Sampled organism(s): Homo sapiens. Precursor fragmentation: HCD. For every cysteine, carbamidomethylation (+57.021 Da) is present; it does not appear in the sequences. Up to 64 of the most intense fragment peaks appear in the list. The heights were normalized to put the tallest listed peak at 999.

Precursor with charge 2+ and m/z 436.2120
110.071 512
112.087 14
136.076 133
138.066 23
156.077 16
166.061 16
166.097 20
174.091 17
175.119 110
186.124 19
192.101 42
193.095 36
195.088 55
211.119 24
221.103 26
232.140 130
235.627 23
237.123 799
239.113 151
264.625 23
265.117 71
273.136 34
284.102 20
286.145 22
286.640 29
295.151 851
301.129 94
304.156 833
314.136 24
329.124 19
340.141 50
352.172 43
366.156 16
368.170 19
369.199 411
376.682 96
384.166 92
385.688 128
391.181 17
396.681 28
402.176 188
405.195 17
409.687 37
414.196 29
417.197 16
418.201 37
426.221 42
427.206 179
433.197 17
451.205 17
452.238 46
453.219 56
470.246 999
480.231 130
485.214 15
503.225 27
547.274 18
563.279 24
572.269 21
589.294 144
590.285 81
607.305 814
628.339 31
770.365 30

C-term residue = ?
Arginine, written R.

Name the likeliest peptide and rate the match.
TYHTHGR - secure

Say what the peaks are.
y4 (470.246), y5-18^2 (295.151), y5^2 (304.156), y5 (607.305), a2 (237.123), immonium H (110.071), y3 (369.199), b3 (402.176), p-18^2 (427.206), HT internal (239.113), y5-18 (589.294), immonium Y (136.076), y2 (232.140), y6^2 (385.688), y1 (175.119), y6-18^2 (376.682), YH internal (301.129), b3-18 (384.166), b2 (265.117), y4-17 (453.219), HG internal (195.088), y4-18 (452.238), y3-17 (352.172), YH-28 internal (273.136), y6 (770.365), b4 (503.225), HT-18 internal (221.103), HT-28 internal (211.119), y4^2 (235.627), HTHG internal (433.197), b4-18 (485.214), immonium R-17 (112.087)